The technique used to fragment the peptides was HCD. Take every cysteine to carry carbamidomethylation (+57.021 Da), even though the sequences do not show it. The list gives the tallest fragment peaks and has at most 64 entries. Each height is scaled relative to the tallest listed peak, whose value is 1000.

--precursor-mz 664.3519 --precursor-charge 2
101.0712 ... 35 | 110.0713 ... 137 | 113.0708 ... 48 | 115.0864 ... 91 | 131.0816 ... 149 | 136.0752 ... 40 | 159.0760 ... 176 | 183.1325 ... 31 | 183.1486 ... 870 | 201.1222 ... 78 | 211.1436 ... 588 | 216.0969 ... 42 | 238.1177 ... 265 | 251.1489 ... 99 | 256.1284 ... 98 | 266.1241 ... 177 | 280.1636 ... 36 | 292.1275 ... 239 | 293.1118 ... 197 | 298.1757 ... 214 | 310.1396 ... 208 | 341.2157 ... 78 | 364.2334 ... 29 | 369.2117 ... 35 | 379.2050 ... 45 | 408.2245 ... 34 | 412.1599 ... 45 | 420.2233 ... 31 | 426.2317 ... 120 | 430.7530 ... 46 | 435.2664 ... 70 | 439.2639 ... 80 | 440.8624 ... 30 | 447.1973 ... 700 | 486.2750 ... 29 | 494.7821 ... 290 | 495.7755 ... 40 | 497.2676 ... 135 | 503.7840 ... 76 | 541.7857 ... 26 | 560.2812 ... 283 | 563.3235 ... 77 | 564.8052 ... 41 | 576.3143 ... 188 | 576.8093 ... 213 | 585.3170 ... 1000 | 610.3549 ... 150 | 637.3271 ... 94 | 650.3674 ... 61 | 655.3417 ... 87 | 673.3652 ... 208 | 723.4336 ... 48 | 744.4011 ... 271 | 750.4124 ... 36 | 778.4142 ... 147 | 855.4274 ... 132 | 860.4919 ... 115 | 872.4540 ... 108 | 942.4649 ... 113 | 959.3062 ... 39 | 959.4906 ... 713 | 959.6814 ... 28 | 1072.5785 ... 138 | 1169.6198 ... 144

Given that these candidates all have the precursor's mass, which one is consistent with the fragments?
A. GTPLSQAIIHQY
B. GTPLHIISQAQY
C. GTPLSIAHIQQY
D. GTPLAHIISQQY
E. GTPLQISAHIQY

Choose A, GTPLSQAIIHQY.

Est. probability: 0.99
What each peak is:
  101.0712 immonium Q
  110.0713 immonium H
  131.0816 a(2)
  136.0752 immonium Y
  159.0760 b(2)
  183.1486 int PL-CO
  201.1222 int LS
  211.1436 int PL
  216.0969 int SQ
  238.1177 b(3)-H2O
  251.1489 int IH
  256.1284 b(3)
  266.1241 int HQ
  280.1636 int PLS-H2O
  292.1275 y(2)-H2O
  293.1118 y(2)-NH3
  298.1757 int PLS
  310.1396 y(2)
  341.2157 a(4)
  364.2334 int IIH
  369.2117 b(4)
  379.2050 int IHQ
  426.2317 int PLSQ
  447.1973 y(3)
  497.2676 int PLSQA
  560.2812 y(4)
  564.8052 b(11)-H2O^2
  576.3143 y(10)-H2O^2
  576.8093 y(10)-NH3^2
  585.3170 y(10)^2
  610.3549 int PLSQAI
  637.3271 b(7)-H2O
  655.3417 b(7)
  673.3652 y(5)
  744.4011 y(6)
  750.4124 b(8)-H2O
  855.4274 y(7)-NH3
  872.4540 y(7)
  942.4649 y(8)-NH3
  959.4906 y(8)
  1072.5785 y(9)
  1169.6198 y(10)